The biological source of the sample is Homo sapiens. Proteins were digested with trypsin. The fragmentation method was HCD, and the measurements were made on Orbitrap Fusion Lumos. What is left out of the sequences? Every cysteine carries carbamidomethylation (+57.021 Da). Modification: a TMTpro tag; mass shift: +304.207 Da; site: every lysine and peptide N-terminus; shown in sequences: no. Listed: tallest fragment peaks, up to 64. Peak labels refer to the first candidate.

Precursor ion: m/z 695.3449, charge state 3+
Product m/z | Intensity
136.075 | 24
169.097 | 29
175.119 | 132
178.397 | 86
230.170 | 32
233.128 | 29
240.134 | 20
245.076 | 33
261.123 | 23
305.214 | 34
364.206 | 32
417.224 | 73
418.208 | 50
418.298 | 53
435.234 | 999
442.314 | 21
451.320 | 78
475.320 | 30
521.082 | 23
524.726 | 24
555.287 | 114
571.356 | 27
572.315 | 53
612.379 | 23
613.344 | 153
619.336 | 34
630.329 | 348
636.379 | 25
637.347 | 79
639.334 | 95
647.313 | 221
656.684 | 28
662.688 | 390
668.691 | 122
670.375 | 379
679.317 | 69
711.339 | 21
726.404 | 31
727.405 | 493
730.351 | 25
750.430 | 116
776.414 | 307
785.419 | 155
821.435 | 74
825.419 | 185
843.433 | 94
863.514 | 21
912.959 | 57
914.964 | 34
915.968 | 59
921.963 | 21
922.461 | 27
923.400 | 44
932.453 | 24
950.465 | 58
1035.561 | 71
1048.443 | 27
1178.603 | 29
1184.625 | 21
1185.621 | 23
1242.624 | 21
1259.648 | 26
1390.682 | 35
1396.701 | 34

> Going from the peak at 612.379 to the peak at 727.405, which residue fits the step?
Observed 115.026, residue mass 115.027, matched to aspartate (D).

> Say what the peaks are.
175.119 (y1) | 435.234 (y3) | 647.313 (y5) | 679.317 (y10²⁺) | 418.298 (b1) | 475.320 (b2) | 612.379 (b3) | 727.405 (b4) | 364.206 (b4²⁺) | 572.315 (b7²⁺) | 417.224 (y3-H2O) | 418.208 (y3-NH3) | 730.351 (y6-H3PO4) | 843.433 (y7-H3PO4) | 923.400 (y7-H2O) | 1259.648 (y10-H3PO4) | 630.329 (y10-H3PO4²⁺) | 670.375 (b9-H3PO4²⁺) | 776.414 (b11-H3PO4²⁺) | 662.688 (p-H3PO4³⁺) | 233.128 (internal-PY-CO) | 261.123 (internal-PY) | 136.075 (imm. Y) | 305.214 (tag ion)

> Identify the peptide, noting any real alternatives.
1. LGHDPYRLT[+79.9663]PDPYR, probability 99%

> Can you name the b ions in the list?
b1, b2, b3, b4 and b7.

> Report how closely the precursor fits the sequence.
The error is -4.0 ppm, given a calculated m/z of 695.3477.

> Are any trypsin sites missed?
Yes, 1; the enzyme did not cut after R7.